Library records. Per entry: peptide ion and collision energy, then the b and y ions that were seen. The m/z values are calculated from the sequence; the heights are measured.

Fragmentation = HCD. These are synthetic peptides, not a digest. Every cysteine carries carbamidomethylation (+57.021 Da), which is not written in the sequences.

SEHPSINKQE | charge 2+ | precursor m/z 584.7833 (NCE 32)
1. 952.485 (50) <y8>
2. 893.448 (310) <b8>
3. 815.426 (909) <y7>
4. 765.353 (190) <b7>
5. 718.373 (100) <y6>
6. 538.226 (60) <b5>
7. 518.257 (60) <y4>
8. 511.257 (110) <b9^2>
9. 476.746 (330) <y8^2>
10. 447.227 (40) <b8^2>
11. 408.217 (140) <y7^2>
12. 404.214 (90) <y3>
13. 354.141 (999) <b3>
14. 276.119 (110) <y2>
15. 148.060 (40) <y1>

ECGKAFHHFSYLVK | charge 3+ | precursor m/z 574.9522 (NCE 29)
1. 893.488 (270) <y7>
2. 830.361 (280) <b7>
3. 797.403 (60) <y13^2>
4. 788.872 (160) <b13^2>
5. 756.429 (509) <y6>
6. 739.338 (450) <b12^2>
7. 717.388 (909) <y12^2>
8. 682.796 (250) <b11^2>
9. 624.830 (370) <y10^2>
10. 609.361 (190) <y5>
11. 589.311 (200) <y9^2>
12. 515.777 (210) <y8^2>
13. 447.248 (999) <y7^2>
14. 359.265 (40) <y3>
15. 290.081 (160) <b2>
16. 246.181 (290) <y2>
17. 147.113 (849) <y1>

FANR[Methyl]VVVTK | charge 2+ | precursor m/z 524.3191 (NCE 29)
1. 901.525 (430) <b8>
2. 900.562 (20) <y8>
3. 829.525 (60) <y7>
4. 800.478 (999) <b7>
5. 715.482 (10) <y6>
6. 701.409 (509) <b6>
7. 602.341 (120) <b5>
8. 503.272 (20) <b4>
9. 451.266 (90) <b8^2>
10. 450.785 (30) <y8^2>
11. 446.297 (20) <y4>
12. 400.742 (70) <b7^2>
13. 351.208 (130) <b6^2>
14. 347.229 (170) <y3>
15. 301.674 (30) <b5^2>
16. 248.160 (609) <y2>
17. 219.113 (30) <b2>
18. 147.113 (380) <y1>

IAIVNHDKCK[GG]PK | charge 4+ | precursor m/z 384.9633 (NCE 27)
1. 1026.515 (20) <y7>
2. 889.456 (70) <y6>
3. 774.429 (50) <y5>
4. 676.859 (120) <y10^2>
5. 647.340 (20) <b10^2>
6. 646.334 (50) <y4>
7. 620.317 (999) <y9^2>
8. 570.783 (360) <y8^2>
9. 513.761 (210) <y7^2>
10. 486.303 (30) <y3>
11. 475.254 (80) <y11^3>
12. 451.575 (100) <y10^3>
13. 445.232 (20) <y6^2>
14. 413.880 (40) <y9^3>
15. 387.718 (10) <y5^2>
16. 244.166 (170) <y2>
17. 185.128 (140) <b2>
18. 147.113 (20) <y1>

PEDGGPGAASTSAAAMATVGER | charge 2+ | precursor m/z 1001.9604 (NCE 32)
1. 1776.818 (82) <y20>
2. 1661.791 (134) <y19>
3. 1604.770 (113) <y18>
4. 1547.748 (443) <y17>
5. 1450.695 (155) <y16>
6. 1393.674 (196) <y15>
7. 1322.637 (999) <y14>
8. 1251.600 (927) <y13>
9. 1164.568 (443) <y12>
10. 1063.520 (505) <y11>
11. 976.488 (278) <y10>
12. 940.401 (31) <b11>
13. 905.451 (371) <y9>
14. 839.353 (62) <b10>
15. 834.414 (309) <y8>
16. 802.888 (41) <y18^2>
17. 774.378 (258) <y17^2>
18. 763.377 (237) <y7>
19. 752.321 (175) <b9>
20. 681.284 (155) <b8>
21. 632.336 (268) <y6>
22. 610.247 (72) <b7>
23. 561.299 (206) <y5>
24. 553.225 (51) <b6>
25. 460.251 (134) <y4>
26. 456.173 (155) <b5>
27. 399.151 (103) <b4>
28. 361.183 (258) <y3>
29. 342.130 (381) <b3>
30. 227.103 (227) <b2>
31. 175.119 (247) <y1>

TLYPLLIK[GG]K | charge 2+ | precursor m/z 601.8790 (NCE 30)
1. 988.619 (270) <y7>
2. 825.556 (999) <y6>
3. 728.503 (140) <y5>
4. 615.419 (180) <y4>
5. 502.335 (150) <y3>
6. 494.813 (420) <y7^2>
7. 413.281 (490) <y6^2>
8. 389.251 (170) <y2>
9. 378.202 (90) <b3>
10. 215.139 (579) <b2>
11. 147.113 (20) <y1>

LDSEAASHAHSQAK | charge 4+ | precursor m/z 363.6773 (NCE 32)
1. 936.465 (70) <y9>
2. 865.427 (230) <y8>
3. 778.395 (200) <y7>
4. 641.337 (999) <y6>
5. 570.299 (809) <y5>
6. 568.776 (70) <y11^2>
7. 504.254 (759) <y10^2>
8. 468.736 (509) <y9^2>
9. 445.193 (40) <b4>
10. 406.183 (80) <b8^2>
11. 389.701 (859) <y7^2>
12. 346.208 (170) <y3>
13. 321.172 (140) <y6^2>
14. 316.150 (70) <b3>
15. 312.826 (30) <y9^3>
16. 289.147 (20) <y8^3>
17. 285.653 (80) <y5^2>
18. 229.118 (350) <b2>
19. 218.150 (709) <y2>
20. 217.124 (20) <y4^2>
21. 147.113 (609) <y1>

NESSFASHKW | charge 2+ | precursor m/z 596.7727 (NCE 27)
1. 1078.495 (40) <y9>
2. 988.448 (90) <b9>
3. 949.453 (999) <y8>
4. 862.421 (360) <y7>
5. 860.353 (50) <b8>
6. 775.389 (240) <y6>
7. 636.262 (20) <b6>
8. 628.320 (230) <y5>
9. 557.283 (200) <y4>
10. 539.751 (200) <y9^2>
11. 494.728 (70) <b9^2>
12. 475.230 (220) <y8^2>
13. 470.251 (110) <y3>
14. 431.714 (30) <y7^2>
15. 418.157 (40) <b4>
16. 388.198 (20) <y6^2>
17. 333.192 (200) <y2>
18. 331.125 (130) <b3>
19. 244.093 (749) <b2>
20. 205.097 (110) <y1>

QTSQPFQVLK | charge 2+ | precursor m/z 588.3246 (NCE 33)
1. 1047.583 (60) <y9>
2. 946.536 (250) <y8>
3. 859.504 (20) <y7>
4. 731.445 (999) <y6>
5. 689.325 (20) <b6>
6. 634.392 (90) <y5>
7. 487.324 (110) <y4>
8. 445.204 (20) <b4>
9. 366.226 (70) <y6^2>
10. 359.265 (110) <y3>
11. 317.146 (120) <b3>
12. 260.197 (190) <y2>
13. 230.114 (120) <b2>
14. 147.113 (220) <y1>

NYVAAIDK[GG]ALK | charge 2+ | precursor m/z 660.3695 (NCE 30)
1. 1042.625 (569) <y9>
2. 943.557 (999) <y8>
3. 872.520 (490) <y7>
4. 801.483 (260) <y6>
5. 688.399 (230) <y5>
6. 632.340 (70) <b6>
7. 603.348 (50) <y10^2>
8. 573.372 (80) <y4>
9. 521.816 (50) <y9^2>
10. 519.256 (80) <b5>
11. 448.219 (90) <b4>
12. 377.182 (519) <b3>
13. 331.234 (30) <y3>
14. 278.114 (579) <b2>
15. 260.197 (80) <y2>
16. 147.113 (250) <y1>

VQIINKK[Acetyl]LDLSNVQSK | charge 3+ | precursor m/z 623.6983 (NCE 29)
1. 1415.785 (20) <y12>
2. 1301.742 (20) <y11>
3. 1173.647 (170) <y10>
4. 1094.657 (50) <b9>
5. 1003.542 (260) <y9>
6. 890.458 (390) <y8>
7. 885.510 (50) <y15^2>
8. 866.546 (80) <b7>
9. 821.480 (859) <y14^2>
10. 775.431 (250) <y7>
11. 764.938 (400) <y13^2>
12. 754.446 (80) <b13^2>
13. 708.396 (380) <y12^2>
14. 662.347 (370) <y6>
15. 651.375 (150) <y11^2>
16. 575.315 (130) <y5>
17. 547.832 (40) <b9^2>
18. 461.272 (60) <y4>
19. 454.302 (20) <b4>
20. 433.777 (50) <b7^2>
21. 362.203 (140) <y3>
22. 341.218 (230) <b3>
23. 234.145 (140) <y2>
24. 228.134 (999) <b2>
25. 147.113 (20) <y1>

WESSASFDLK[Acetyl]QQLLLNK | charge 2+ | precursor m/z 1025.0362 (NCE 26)
1. 1733.943 (250) <y15>
2. 1646.911 (140) <y14>
3. 1559.879 (240) <y13>
4. 1488.842 (639) <y12>
5. 1449.664 (50) <b12>
6. 1401.810 (490) <y11>
7. 1321.606 (50) <b11>
8. 1254.742 (719) <y10>
9. 1139.715 (340) <y9>
10. 1026.631 (579) <y8>
11. 910.358 (150) <b8>
12. 867.475 (130) <y15^2>
13. 856.525 (579) <y7>
14. 781.878 (40) <b13^2>
15. 728.466 (330) <y6>
16. 725.336 (40) <b12^2>
17. 648.262 (50) <b6>
18. 600.408 (390) <y5>
19. 561.230 (170) <b5>
20. 490.193 (110) <b4>
21. 487.324 (749) <y4>
22. 403.161 (230) <b3>
23. 374.240 (999) <y3>
24. 316.129 (569) <b2>
25. 261.156 (899) <y2>
26. 147.113 (200) <y1>